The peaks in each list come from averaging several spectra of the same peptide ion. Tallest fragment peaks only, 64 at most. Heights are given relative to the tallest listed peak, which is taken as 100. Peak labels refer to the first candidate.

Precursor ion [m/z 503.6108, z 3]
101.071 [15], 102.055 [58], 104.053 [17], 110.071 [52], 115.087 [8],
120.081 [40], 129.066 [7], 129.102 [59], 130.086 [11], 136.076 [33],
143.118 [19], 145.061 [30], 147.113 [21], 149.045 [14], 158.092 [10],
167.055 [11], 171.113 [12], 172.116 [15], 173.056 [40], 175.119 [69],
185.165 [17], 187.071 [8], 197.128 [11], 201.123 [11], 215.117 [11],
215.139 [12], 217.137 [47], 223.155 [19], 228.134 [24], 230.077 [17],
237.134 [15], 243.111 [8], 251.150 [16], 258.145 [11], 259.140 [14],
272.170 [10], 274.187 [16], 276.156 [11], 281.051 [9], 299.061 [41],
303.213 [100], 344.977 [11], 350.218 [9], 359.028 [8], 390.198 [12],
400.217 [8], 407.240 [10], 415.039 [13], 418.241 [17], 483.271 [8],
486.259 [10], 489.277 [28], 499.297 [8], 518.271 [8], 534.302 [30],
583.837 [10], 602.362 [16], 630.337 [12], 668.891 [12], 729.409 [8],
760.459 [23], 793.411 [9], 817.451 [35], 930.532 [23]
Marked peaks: 303.213 = y2, 175.119 = y1, 102.055 = imm(E), 110.071 = imm(H), 173.056 = b1, 817.451 = y7, 145.061 = a1, 534.302 = y9++, 489.277 = y4, 930.532 = y8, 418.241 = y3, 230.077 = b2, 602.362 = y5, 101.071 = imm(Q), 668.891 = y12++, 583.837 = y10++, 407.240 = GLVH internal, 158.092 = y1-NH3, 350.218 = LVH internal, 400.217 = SQIA internal
Match: [Carbamyl]-EGLVHISQIADKR [0.99]
Chemical formula: C64H109N21O21 | Calculated mass: 1507.8107 Da | Matched intensity: 46% | Species: Escherichia coli

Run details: Taxon: Escherichia coli. Fragmentation: HCD.